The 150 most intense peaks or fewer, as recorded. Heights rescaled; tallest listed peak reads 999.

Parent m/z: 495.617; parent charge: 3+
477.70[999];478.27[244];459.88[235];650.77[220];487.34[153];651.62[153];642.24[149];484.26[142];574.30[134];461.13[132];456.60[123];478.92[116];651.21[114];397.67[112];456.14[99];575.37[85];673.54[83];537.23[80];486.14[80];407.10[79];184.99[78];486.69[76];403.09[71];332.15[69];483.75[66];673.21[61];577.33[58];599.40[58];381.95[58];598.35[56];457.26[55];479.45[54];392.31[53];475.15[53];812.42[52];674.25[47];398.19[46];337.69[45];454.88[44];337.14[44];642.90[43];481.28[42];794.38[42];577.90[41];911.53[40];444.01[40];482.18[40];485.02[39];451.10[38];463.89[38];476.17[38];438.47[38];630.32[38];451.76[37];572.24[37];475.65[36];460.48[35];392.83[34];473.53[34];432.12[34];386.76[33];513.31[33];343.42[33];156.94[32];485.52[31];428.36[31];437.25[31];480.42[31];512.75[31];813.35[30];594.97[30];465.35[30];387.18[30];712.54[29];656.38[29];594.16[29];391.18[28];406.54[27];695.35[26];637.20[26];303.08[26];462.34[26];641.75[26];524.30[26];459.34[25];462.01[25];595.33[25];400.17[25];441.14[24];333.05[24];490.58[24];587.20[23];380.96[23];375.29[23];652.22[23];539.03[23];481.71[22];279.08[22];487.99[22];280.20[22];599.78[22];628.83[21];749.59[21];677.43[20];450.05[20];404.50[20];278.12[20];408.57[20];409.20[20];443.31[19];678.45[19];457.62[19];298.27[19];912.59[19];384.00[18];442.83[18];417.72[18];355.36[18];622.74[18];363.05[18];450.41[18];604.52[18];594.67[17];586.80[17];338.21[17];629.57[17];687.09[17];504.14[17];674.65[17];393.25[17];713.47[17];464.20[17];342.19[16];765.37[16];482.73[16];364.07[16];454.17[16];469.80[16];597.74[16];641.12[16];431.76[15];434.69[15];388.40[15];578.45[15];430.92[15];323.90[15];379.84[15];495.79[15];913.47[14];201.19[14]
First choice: ALLGEGATVVLEGQK
Reliability: almost certain, 99%
Modifications: none | Molecular formula: C65H113N17O22 | Cleavages seen: 5 of 14 | Neutral mass: 1483.829 Da | Order not shown by the fragments: A1-L2, L3-E5, G6-V9, L11-E12, G13-K15
Annotation:
  650.77 y13++
  484.26 b5+
  574.30 y5+
  456.60 b10++
  397.67 b9-H2O++
  673.54 y6+
  332.15 y3+
  812.42 b9+
  911.53 b10+
  813.35 b9+ isotope
  912.59 b10+ isotope

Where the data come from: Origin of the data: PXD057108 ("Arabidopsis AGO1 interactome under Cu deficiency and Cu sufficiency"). Organism: Arabidopsis thaliana. Recorded for this sample: strain: Col-0; material: seedlings; time: 12 days growth; extract: Strep-Tactin affinity purification of TST-AGO1 complexes. Protease for the digest: trypsin. These are CID spectra acquired on Orbitrap Fusion. Low-resolution MS/MS; allow 0.5 m/z on fragment masses.